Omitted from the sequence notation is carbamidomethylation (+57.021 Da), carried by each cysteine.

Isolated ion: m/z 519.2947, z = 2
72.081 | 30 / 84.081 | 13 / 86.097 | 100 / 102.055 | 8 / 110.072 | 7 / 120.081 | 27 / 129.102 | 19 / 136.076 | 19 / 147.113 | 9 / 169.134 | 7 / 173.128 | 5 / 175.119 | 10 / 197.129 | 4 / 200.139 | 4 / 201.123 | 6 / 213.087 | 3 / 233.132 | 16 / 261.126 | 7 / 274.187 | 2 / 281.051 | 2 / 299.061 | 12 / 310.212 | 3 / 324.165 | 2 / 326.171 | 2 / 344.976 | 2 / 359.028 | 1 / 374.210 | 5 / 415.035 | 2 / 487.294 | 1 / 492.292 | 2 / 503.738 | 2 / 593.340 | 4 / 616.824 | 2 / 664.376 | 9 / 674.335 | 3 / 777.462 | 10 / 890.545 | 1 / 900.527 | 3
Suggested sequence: M(ox)LLATGFLR [0.99]
Theoretical neutral mass: 1036.5739 Da
Explained intensity: 55%
Bonds covered: 6 of 8
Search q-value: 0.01
Neutral mass: 1036.575 Da
Residues the ladder does not order: G6-L8
Peak labels:
L/I immonium: 86.097
F immonium: 120.081
y1+: 175.119
b2-CH4SO+: 197.129
a2+: 233.132
b2+: 261.126
b3-CH4SO+: 310.212
b3+: 374.210
precursor-CH4SO++: 487.294
y4+: 492.292
y5+: 593.340
y6+: 664.376
y7+: 777.462
y8+: 890.545

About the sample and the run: Proteolysis was carried out with trypsin. Spectra were acquired on Q Exactive HF.